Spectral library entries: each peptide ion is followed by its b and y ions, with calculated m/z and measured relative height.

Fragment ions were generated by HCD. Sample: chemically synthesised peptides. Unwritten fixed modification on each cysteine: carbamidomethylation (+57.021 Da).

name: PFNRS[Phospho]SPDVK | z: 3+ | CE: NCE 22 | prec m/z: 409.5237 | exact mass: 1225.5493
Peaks
    147.113  190 y(1)
    245.128  50 b(2)
    246.181  760 y(2)
    258.140  10 b(4)(2+)
    385.155  70 b(6)(2+)
    458.261  120 y(4)
    491.195  1000 b(8)(2+)
    515.273  30 b(4)
    540.729  30 b(9)(2+)
    565.255  430 y(9)(2+)
    981.383  10 b(8)

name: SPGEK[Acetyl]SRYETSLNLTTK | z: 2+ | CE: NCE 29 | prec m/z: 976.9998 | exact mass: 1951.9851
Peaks
    147.113  150 y(1)
    248.160  790 y(2)
    349.208  740 y(3)
    462.292  340 y(4)
    632.794  120 b(11)(2+)
    689.336  160 b(12)(2+)
    746.357  1000 b(13)(2+)
    791.925  130 y(13)(2+)
    802.899  430 b(14)(2+)
    877.499  110 y(8)
    884.957  360 y(15)(2+)
    903.947  130 b(16)(2+)
    933.484  380 y(16)(2+)
    1076.501  330 b(9)
    1177.548  320 b(10)
    1377.664  370 b(12)
    1491.707  520 b(13)
    1604.792  350 b(14)
    1705.839  290 b(15)

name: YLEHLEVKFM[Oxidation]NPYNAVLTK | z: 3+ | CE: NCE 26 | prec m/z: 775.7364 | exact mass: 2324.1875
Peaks
    147.113  250 y(1)
    248.160  625 y(2)
    277.155  500 b(2)
    361.245  375 y(3)
    406.197  125 b(3)
    453.258  250 y(8)(2+)
    543.256  375 b(4)
    645.393  125 y(6)
    653.829  375 b(10)(2+)
    656.340  500 b(5)
    657.332  250 y(11)(2+)
    710.850  375 b(11)(2+)
    721.379  625 y(12)(2+)
    770.913  375 y(13)(2+)
    785.383  375 b(6)
    808.456  125 y(7)
    835.435  750 y(14)(2+)
    884.451  500 b(7)
    891.977  875 y(15)(2+)
    905.509  1000 y(8)
    933.448  500 b(15)(2+)
    960.506  750 y(16)(2+)
    982.982  375 b(16)(2+)
    1019.552  375 y(9)
    1025.027  500 y(17)(2+)
    1039.524  250 b(17)(2+)

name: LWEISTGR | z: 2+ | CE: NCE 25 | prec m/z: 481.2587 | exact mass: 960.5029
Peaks
    232.140  10 y(2)
    300.171  420 b(2)
    333.188  30 y(3)
    420.220  210 y(4)
    424.717  90 y(7)(2+)
    429.213  140 b(3)
    533.304  320 y(5)
    542.297  20 b(4)
    662.347  1000 y(6)
    848.426  110 y(7)

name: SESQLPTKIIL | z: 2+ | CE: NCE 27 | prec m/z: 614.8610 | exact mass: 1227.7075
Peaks
    132.102  190 y(1)
    217.082  260 b(2)
    245.186  270 y(2)
    304.114  50 b(3)
    432.173  130 b(4)
    436.230  120 b(8)(2+)
    486.365  20 y(4)
    492.772  210 b(9)(2+)
    545.257  300 b(5)
    549.314  40 b(10)(2+)
    684.465  670 y(6)
    743.357  30 b(7)
    797.549  150 y(7)
    871.452  250 b(8)
    984.536  1000 b(9)
    1012.640  100 y(9)
    1097.620  240 b(10)

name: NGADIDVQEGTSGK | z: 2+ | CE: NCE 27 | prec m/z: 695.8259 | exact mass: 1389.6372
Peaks
    147.113  20 y(1)
    172.072  330 b(2)
    204.134  60 y(2)
    243.109  410 b(3)
    291.166  120 y(3)
    358.136  550 b(4)
    392.214  40 y(4)
    449.235  200 y(5)
    471.220  90 b(5)
    517.262  30 y(10)(2+)
    578.278  210 y(6)
    586.247  80 b(6)
    610.294  20 y(12)(2+)
    638.804  20 y(13)(2+)
    685.315  40 b(7)
    706.337  350 y(7)
    805.405  300 y(8)
    813.374  20 b(8)
    920.432  1000 y(9)
    942.416  10 b(9)
    1033.516  320 y(10)
    1148.543  610 y(11)
    1219.580  100 y(12)
    1276.602  20 y(13)

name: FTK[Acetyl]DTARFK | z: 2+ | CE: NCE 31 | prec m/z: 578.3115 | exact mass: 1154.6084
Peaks
    147.113  80 y(1)
    249.123  190 b(2)
    294.181  60 y(2)
    419.229  40 b(3)
    431.725  80 b(7)(2+)
    450.282  80 y(3)
    454.253  620 y(7)(2+)
    504.777  880 y(8)(2+)
    521.319  140 y(4)
    534.256  60 b(4)
    622.367  500 y(5)
    737.394  1000 y(6)
    862.442  110 b(7)
    907.500  920 y(7)
    1008.547  230 y(8)
    1009.510  100 b(8)

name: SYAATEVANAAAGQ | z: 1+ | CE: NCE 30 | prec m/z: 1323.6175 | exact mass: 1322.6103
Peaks
    251.103  141 b(2)
    275.135  202 y(3)
    322.140  354 b(3)
    346.172  172 y(4)
    393.177  374 b(4)
    494.225  222 b(5)
    623.267  465 b(6)
    722.336  394 b(7)
    793.373  222 b(8)
    907.416  182 b(9)
    978.453  1000 b(10)

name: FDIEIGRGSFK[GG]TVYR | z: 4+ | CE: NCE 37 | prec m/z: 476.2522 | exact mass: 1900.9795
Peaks
    175.119  410 y(1)
    263.103  340 b(2)
    338.182  430 y(2)
    376.187  40 b(3)
    437.251  470 y(3)
    505.229  30 b(4)
    522.275  80 b(13)(3+)
    538.298  930 y(4)
    614.333  190 y(9)(2+)
    642.844  420 y(10)(2+)
    699.386  700 y(11)(2+)
    763.907  1000 y(12)(2+)
    780.436  70 y(5)
    975.489  50 b(9)
    1014.537  50 y(7)
    1071.558  100 y(8)

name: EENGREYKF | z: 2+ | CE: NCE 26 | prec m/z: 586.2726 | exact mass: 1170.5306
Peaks
    166.086  259 y(1)
    259.092  284 b(2)
    294.181  432 y(2)
    457.245  704 y(3)
    503.733  938 b(8)(2+)
    521.751  259 y(8)(2+)
    715.301  531 b(6)
    799.410  161 y(6)
    878.364  1000 b(7)
    913.453  580 y(7)
    1006.459  383 b(8)

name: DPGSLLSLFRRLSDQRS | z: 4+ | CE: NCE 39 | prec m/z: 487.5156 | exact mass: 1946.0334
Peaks
    213.087  60 b(2)
    262.151  10 y(2)
    270.108  30 b(3)
    357.140  10 b(4)
    390.210  470 y(3)
    426.574  30 y(10)(3+)
    431.230  20 y(7)(2+)
    455.585  50 y(11)(3+)
    493.279  270 y(12)(3+)
    505.237  10 y(4)
    530.974  180 y(13)(3+)
    559.985  200 y(14)(3+)
    578.992  1000 y(15)(3+)
    592.269  10 y(5)
    611.343  60 y(16)(3+)
    621.851  20 b(11)(2+)
    639.357  20 y(10)(2+)
    678.393  40 b(12)(2+)
    682.873  40 y(11)(2+)
    705.353  20 y(6)
    721.909  40 b(13)(2+)
    739.415  20 y(12)(2+)